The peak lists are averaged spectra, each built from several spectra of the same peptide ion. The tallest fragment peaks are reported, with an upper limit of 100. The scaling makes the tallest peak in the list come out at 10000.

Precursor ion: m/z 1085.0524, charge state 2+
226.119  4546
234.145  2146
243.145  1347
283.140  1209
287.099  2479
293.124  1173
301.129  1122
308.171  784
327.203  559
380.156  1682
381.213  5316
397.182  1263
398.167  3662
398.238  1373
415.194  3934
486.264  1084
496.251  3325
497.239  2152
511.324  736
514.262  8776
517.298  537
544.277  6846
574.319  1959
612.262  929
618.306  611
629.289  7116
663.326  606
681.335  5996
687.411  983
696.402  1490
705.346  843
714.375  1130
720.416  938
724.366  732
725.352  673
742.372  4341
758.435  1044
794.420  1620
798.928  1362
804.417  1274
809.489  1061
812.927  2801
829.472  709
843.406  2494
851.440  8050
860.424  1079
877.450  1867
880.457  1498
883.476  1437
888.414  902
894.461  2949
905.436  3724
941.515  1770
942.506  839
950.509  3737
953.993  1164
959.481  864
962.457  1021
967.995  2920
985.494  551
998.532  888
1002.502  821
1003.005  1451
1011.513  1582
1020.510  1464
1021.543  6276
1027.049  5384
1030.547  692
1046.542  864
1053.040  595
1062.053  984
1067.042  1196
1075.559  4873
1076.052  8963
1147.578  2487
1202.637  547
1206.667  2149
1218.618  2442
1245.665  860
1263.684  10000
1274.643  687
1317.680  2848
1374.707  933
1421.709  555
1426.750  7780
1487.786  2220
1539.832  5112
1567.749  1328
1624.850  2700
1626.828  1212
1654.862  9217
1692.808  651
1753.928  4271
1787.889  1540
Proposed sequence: DGNKVDLYGK(cm)AVGLHYFSK
Match confidence: 0.99
Formula: C99H149N25O30 | Monoisotopic mass: 2168.0902 Da | Matched intensity: 46% | Bond coverage: 15 of 18 | Protein match: Outer membrane porin F (ompF, P02931) | Protein positions: 29-47 | Organism: Escherichia coli | Stretches of unproven order: D1-N3, S18-K19
Ion assignments: 234.15 y2; 243.15 internal-NK; 287.10 b3; 301.13 internal-HY; 308.17 internal-GLH; 381.21 y3; 397.18 b4-H2O; 398.17 b4-NH3; 415.19 b4; 486.26 a5; 496.25 b5-H2O; 497.24 b5-NH3; 514.26 b5; 544.28 y4; 612.26 b6-NH3; 629.29 b6; 663.33 y5-H2O; 681.34 y5; 714.38 y12²⁺; 724.37 b7-H2O; 725.35 b7-NH3; 742.37 b7; 794.42 y6; 804.42 b15-H2O²⁺; 851.44 y7; 877.45 a8; 888.41 b8-NH3; 905.44 b8; 950.51 y8; 959.48 b17-H2O²⁺; 962.46 b9; 1021.54 y9; 1076.05 prec-H2O²⁺

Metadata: The material is from Escherichia coli. Precursors were fragmented using HCD.